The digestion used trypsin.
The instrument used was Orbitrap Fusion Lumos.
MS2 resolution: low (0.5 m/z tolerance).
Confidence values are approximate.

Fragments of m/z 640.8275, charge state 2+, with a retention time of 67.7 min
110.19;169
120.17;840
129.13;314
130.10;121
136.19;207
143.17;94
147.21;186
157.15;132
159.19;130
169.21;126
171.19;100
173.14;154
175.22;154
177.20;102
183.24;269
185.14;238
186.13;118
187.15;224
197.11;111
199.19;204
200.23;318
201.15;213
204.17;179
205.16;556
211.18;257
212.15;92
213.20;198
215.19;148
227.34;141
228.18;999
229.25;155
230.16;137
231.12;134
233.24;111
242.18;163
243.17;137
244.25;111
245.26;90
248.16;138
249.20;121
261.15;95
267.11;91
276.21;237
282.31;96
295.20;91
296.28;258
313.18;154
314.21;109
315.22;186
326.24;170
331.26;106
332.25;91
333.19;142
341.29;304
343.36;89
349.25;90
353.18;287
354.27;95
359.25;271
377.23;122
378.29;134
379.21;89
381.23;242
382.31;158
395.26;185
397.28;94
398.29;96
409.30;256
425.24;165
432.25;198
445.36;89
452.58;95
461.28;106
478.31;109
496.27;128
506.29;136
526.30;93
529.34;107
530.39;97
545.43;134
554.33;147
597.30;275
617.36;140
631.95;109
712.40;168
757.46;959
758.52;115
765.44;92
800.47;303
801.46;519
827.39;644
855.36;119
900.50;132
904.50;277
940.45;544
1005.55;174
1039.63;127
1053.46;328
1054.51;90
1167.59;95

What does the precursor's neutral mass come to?
From (m/z − 1.00728) × 2 we get 1279.640 Da.

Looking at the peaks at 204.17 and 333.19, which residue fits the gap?
The spacing comes out at 129.02. That corresponds to glutamate (E), residue mass 129.04.

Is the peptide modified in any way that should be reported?
The answer is no.

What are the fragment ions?
147.21 -> y1; 204.17 -> y2; 333.19 -> y3; 432.25 -> y4; 545.43 -> y5; 757.46 -> y7; 904.50 -> y8; 1005.55 -> y9; 205.16 -> b2; 276.21 -> b3; 377.23 -> b4; 129.13 -> y1-H2O; 315.22 -> y3-H2O; 359.25 -> b4-H2O; 506.29 -> b5-H2O; 177.20 -> a2; 248.16 -> a3; 349.25 -> a4; 496.27 -> a5; 187.15 -> b2-H2O or y2-NH3; 631.95 -> prec-H2O++; 758.52 -> y7 isotope

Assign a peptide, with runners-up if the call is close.
FGATFPDIVEGK
Estimated probability: 0.99

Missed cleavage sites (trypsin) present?
Zero missed sites.